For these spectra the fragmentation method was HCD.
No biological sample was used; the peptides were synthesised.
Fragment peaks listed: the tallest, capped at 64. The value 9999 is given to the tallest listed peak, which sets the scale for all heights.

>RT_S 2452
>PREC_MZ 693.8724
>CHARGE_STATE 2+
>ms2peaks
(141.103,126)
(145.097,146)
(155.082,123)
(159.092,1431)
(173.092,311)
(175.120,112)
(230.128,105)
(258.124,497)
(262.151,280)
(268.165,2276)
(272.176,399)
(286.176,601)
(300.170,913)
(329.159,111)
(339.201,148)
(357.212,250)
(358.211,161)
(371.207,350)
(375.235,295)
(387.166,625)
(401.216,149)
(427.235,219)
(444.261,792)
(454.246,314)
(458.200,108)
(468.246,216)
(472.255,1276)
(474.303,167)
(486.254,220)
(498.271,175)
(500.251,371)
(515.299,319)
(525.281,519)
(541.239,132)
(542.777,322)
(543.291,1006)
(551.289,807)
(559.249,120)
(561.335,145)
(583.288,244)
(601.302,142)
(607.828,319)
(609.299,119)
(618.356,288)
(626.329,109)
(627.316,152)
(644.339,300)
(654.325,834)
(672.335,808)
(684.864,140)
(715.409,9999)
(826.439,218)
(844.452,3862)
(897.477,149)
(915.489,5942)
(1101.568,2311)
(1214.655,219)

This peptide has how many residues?
13 residues.

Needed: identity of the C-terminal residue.
R, arginine.

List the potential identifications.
{"ATLWAEPGSVISR": "high, 99%"}

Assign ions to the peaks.
715.409 is y7 | 915.489 is y9 | 844.452 is y8 | 1101.568 is y10 | 268.165 is b3-H2O | 159.092 is Imm-W | 472.255 is b4 | 543.291 is b5 | 300.170 is internal LW | 654.325 is b6-H2O | 672.335 is b6 | 551.289 is y10++ | 444.261 is a4 | 387.166 is internal WAE | 286.176 is b3 | 525.281 is b5-H2O | 258.124 is internal WA | 272.176 is internal LW-CO | 500.251 is internal LWAE | 371.207 is internal LWA | 542.777 is y10-NH3++ | 607.828 is y11++ | 515.299 is a5 | 454.246 is b4-H2O | 173.092 is b2 | 644.339 is a6 | 375.235 is y3 | 618.356 is y6 | 262.151 is y2 | 357.212 is internal GSVI | 1214.655 is y11 | 826.439 is y8-H2O | 474.303 is y4 | 358.211 is y7++ | 401.216 is internal TLW | 897.477 is y9-H2O | 145.097 is a2 | 561.335 is y5 | 684.864 is p-H2O++ | 155.082 is b2-H2O | 175.120 is y1 | 230.128 is internal WA-CO

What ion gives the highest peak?
The signal at m/z 715.409 corresponds to y7, namely the last 7 residues (PGSVISR), charge 1+.